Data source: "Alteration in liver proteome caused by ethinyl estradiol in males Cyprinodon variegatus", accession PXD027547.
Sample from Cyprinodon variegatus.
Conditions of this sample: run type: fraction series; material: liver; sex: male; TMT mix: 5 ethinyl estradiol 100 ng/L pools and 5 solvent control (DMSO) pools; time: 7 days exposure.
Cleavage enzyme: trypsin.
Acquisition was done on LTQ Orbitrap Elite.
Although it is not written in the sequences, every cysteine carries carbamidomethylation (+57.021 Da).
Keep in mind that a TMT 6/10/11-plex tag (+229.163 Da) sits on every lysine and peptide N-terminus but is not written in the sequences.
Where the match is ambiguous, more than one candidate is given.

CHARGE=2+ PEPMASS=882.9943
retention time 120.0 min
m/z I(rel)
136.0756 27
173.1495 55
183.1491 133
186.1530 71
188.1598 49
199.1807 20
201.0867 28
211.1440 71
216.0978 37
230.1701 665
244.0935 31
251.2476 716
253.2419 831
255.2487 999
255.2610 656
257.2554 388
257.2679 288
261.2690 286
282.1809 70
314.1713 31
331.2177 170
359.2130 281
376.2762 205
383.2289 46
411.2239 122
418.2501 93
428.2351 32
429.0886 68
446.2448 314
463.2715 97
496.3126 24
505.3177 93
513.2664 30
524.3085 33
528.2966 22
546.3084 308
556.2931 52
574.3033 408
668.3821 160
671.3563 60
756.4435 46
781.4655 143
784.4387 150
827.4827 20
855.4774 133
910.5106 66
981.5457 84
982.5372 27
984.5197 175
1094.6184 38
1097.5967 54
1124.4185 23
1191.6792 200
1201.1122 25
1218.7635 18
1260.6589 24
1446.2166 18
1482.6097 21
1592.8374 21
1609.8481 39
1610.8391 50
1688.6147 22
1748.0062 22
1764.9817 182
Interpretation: ESQPLAELYEK
How sure: 99%
Mods: only the fixed ones | Formula: C74[13C]8H131N15[15N]2O25 | Calculated mass: 1763.9711 Da | Explained intensity: 46% | Bond coverage: 10 of 10 | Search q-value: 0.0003 | Observed mass: 1763.974 Da
What each peak is:
* 376.2762 = y1 +K
* 505.3177 = y2 +E
* 668.3821 = y3 +Y
* 781.4655 = y4 +L
* 910.5106 = y5 +E
* 981.5457 = y6 +A
* 1191.6792 = y8 +PL
* 359.2130 = b1 +E
* 446.2448 = b2 +S
* 574.3033 = b3 +Q
* 671.3563 = b4 +P
* 784.4387 = b5 +L
* 855.4774 = b6 +A
* 984.5197 = b7 +E
* 1097.5967 = b8 +L
* 1260.6589 = b9 +Y
* 428.2351 = b2-H2O
* 556.2931 = b3-H2O
* 331.2177 = a1
* 418.2501 = a2
* 546.3084 = a3
* 756.4435 = a5
* 827.4827 = a6
* 1764.9817 = p
* 282.1809 = internal-PLA
* 314.1713 = internal-LAE
* 411.2239 = internal-PLAE
* 524.3085 = internal-PLAEL
* 136.0756 = imm(Y)
* 230.1701 = cleaved tag